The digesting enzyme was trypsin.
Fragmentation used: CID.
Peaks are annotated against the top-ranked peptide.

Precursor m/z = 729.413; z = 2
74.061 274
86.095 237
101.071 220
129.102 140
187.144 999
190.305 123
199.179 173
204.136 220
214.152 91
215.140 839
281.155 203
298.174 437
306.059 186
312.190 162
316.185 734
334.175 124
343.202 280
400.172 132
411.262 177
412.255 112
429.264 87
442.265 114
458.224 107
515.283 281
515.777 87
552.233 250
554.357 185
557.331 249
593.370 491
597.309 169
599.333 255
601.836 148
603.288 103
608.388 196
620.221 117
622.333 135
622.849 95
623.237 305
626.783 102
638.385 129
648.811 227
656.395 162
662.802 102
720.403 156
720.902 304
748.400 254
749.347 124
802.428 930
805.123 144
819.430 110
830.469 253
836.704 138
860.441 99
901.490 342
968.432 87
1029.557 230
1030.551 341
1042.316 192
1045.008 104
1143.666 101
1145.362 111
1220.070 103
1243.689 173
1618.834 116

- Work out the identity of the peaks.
  204.136 y(2) | 802.428 y(7) | 901.490 y(8) | 1029.557 y(9) | 515.283 y(9)²⁺ | 1243.689 y(11) | 215.140 b(2) | 316.185 b(3) | 429.264 b(4) | 557.331 b(5) | 656.395 b(6) | 129.102 y(1)-H2O | 298.174 b(3)-H2O | 411.262 b(4)-H2O | 638.385 b(6)-H2O | 74.061 a(1) | 187.144 a(2) | 720.403 prec-H2O²⁺ | 720.902 prec-NH3²⁺ | 442.265 int TIQV | 86.095 imm L/I | 101.071 imm Q

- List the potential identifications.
  TITIQVPLWMAGK
Certainty: 0.99